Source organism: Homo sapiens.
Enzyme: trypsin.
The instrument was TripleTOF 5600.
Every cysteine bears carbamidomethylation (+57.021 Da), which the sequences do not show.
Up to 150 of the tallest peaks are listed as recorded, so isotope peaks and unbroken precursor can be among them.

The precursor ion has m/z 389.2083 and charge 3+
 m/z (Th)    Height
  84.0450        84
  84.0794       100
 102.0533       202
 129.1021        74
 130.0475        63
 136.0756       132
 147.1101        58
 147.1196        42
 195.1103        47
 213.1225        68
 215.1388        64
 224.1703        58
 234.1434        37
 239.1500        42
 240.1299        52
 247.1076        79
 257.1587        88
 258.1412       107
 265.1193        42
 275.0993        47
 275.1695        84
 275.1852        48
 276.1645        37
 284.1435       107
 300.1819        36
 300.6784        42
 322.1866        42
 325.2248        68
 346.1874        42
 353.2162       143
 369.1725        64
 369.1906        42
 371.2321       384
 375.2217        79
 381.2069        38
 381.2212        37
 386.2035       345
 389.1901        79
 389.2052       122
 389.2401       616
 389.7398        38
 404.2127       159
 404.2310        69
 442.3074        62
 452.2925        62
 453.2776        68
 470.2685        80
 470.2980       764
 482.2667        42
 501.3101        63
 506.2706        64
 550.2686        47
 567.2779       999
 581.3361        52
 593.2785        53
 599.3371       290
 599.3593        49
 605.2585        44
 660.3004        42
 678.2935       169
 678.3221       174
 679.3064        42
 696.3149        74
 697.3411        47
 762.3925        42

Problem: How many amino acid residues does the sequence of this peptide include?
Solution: Its length is 9 residues.

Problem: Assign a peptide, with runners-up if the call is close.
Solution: KLEVEYEQK, probability 99%

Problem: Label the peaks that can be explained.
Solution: 147.1101 y1+, 275.1695 y2+, 404.2127 y3+, 567.2779 y4+, 284.1435 y4++, 696.3149 y5+, 371.2321 b3+, 470.2980 b4+, 599.3371 b5+, 762.3925 b6+, 129.1021 y1-H2O+, 257.1587 y2-H2O+, 258.1412 y2-NH3+, 386.2035 y3-H2O+, 678.3221 y5-H2O+, 679.3064 y5-NH3+, 353.2162 b3-H2O+, 452.2925 b4-H2O+, 453.2776 b4-NH3+, 581.3361 b5-H2O+, 389.2052 precursor+++, 84.0450 immonium E-H2O, 84.0794 immonium K-NH3, 102.0533 immonium E, 136.0756 immonium Y

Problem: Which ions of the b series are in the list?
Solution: b3, b4, b5 and b6.

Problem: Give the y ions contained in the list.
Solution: y1, y2, y3, y4 and y5.

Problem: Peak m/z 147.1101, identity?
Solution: m/z 147.1101 is y1+: the last residue (K), charge 1+.

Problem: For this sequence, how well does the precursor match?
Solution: Theoretical m/z 389.2082; mass error +0.4 ppm.